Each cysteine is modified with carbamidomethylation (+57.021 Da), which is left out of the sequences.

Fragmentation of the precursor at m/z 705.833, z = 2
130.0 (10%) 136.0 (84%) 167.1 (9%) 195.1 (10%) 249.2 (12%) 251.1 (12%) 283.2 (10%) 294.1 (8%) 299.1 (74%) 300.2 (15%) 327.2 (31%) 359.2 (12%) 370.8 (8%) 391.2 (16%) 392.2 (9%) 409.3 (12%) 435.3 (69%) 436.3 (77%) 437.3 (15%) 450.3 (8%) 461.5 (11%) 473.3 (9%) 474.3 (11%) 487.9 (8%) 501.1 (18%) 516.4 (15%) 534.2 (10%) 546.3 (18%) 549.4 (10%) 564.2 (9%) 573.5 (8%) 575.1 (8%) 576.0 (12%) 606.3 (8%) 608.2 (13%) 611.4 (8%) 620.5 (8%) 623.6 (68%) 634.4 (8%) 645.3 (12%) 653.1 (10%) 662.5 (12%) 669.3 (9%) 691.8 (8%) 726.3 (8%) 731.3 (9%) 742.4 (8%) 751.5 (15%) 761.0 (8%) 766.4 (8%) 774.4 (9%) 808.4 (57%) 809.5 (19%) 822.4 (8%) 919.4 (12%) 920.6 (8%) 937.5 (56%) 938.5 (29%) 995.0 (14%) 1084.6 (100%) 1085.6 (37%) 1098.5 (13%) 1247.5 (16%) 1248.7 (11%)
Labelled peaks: 359.2: y3, 751.5: y6, 808.4: y7, 937.5: y8, 1084.6: y9, 327.2: b2, 774.4: b6, 919.4: b7-H2O, 299.1: a2, 474.3: b3 or y4, 1247.5: y10 or b10-NH3, 809.5: y7 M+1, 920.6: b7-H2O M+1, 938.5: y8 M+1, 1085.6: y9 M+1
Candidate: YYFEGNYDLVK
Confidence in the match: 99%
Mods: none
Explained intensity: 39%
Order not fixed by the main ion series: Y7-D8, L9-K11

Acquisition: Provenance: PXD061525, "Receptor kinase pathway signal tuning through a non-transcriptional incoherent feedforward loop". The sample is from Arabidopsis thaliana. Recorded for this sample: treatment: CLE45 peptide; material: roots; dose: 20 nM; time: 3 h treatment; extract: anti-GFP immunoprecipitate, gel lane 15-250 kDa. The sample was digested using trypsin. Acquisition was done on Orbitrap Fusion. Expect fragment mass errors of up to 0.5 m/z.